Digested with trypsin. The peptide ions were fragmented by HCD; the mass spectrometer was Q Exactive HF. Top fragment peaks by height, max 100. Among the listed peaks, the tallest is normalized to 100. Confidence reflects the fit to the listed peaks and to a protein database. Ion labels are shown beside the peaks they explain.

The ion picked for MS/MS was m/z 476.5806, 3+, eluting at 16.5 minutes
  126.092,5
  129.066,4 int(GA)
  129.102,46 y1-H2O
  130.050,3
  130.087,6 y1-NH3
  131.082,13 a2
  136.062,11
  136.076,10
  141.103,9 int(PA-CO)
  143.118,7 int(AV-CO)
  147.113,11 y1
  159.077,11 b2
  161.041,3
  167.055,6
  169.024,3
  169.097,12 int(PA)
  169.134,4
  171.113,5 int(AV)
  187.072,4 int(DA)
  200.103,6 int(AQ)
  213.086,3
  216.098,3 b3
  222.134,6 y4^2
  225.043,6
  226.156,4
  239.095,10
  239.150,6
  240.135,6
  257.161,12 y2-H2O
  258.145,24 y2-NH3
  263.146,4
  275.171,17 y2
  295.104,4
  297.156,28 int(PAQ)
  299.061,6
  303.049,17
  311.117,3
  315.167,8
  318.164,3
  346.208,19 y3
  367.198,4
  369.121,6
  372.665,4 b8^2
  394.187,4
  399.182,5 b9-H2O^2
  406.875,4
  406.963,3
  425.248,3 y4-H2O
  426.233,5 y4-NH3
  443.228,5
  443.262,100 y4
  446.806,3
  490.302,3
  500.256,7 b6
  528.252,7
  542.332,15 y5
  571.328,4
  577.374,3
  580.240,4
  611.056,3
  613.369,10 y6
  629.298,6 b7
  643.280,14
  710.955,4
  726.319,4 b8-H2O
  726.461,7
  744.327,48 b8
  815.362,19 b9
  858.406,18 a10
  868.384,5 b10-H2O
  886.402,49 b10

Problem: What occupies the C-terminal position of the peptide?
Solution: K, that is, lysine.

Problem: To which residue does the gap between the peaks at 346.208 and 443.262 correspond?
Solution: The distance between the peaks is 97.054, which fits the residue mass of proline (P), 97.053.

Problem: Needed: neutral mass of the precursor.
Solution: 1426.720 Da, the result of (m/z minus 1.00728) times 3.

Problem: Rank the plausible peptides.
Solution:
1) TGGRGAEDAAVPAQK: very high, 99%

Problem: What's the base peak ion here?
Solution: It is y4 at m/z 443.262: the last 4 residues (PAQK), charge 1+.

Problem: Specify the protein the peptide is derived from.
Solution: von Willebrand factor A domain-containing protein 2 (VWA2, Q5GFL6), residues 640 to 654.